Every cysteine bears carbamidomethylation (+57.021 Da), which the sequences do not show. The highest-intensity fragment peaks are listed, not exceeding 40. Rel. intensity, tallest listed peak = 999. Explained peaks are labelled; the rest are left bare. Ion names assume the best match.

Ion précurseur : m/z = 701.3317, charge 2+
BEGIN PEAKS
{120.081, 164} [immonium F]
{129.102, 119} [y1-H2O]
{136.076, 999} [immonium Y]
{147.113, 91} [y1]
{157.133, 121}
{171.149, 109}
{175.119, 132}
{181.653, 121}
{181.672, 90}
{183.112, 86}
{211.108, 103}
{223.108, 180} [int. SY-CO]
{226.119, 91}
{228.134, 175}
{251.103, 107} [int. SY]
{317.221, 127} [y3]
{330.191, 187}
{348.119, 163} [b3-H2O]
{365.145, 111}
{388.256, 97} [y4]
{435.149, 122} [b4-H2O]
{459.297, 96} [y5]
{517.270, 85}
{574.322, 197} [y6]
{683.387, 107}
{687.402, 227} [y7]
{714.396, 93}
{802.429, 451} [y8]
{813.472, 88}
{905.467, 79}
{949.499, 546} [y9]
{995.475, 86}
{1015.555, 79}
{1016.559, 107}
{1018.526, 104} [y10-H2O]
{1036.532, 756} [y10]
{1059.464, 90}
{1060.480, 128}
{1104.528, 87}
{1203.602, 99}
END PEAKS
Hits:
#1 DSYSFDIDAAGLK 99%
PTMs: none
Elemental formula: C62H92N14O23
Error: +2.0 ppm
Backbone bonds with an ion: 9 of 12
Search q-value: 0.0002
Organism: Mycobacterium tuberculosis
Observed mass: 1400.649 Da
Order not shown by the fragments: D1-Y3, G11-L12

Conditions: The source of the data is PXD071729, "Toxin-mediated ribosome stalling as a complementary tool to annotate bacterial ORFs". Sample organism: Mycobacterium tuberculosis H37Rv. The digesting enzyme was trypsin. Run on Orbitrap Eclipse.